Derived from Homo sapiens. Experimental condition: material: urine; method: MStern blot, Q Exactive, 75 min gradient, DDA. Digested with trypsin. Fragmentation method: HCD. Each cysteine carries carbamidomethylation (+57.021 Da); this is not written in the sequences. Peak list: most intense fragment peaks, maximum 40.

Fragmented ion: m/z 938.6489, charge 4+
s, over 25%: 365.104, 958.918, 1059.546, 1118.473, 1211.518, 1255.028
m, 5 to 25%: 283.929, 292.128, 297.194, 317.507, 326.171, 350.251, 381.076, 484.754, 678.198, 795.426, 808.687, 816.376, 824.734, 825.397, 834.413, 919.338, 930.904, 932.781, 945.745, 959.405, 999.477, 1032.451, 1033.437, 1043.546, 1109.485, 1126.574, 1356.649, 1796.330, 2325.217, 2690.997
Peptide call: CSDGEELQGPGLSWGDFGDWSDHCPKGACGLQTK
Confidence: 90%
Also possible: none found
Mods: only the fixed ones
Elemental formula: C158H231N45O56S3
Intensity explained: 48%
Cleavages seen: 10 of 33
Ion assignments: 1255.028 y22^2 | 1118.473 y20^2 | 1059.546 y10 | 1211.518 y21^2 | 958.918 y17^2 | 1032.451 y18^2 | 678.198 b6 | 1356.649 y12 | 834.413 y8 | 1109.485 y20-H2O^2 | 919.338 b8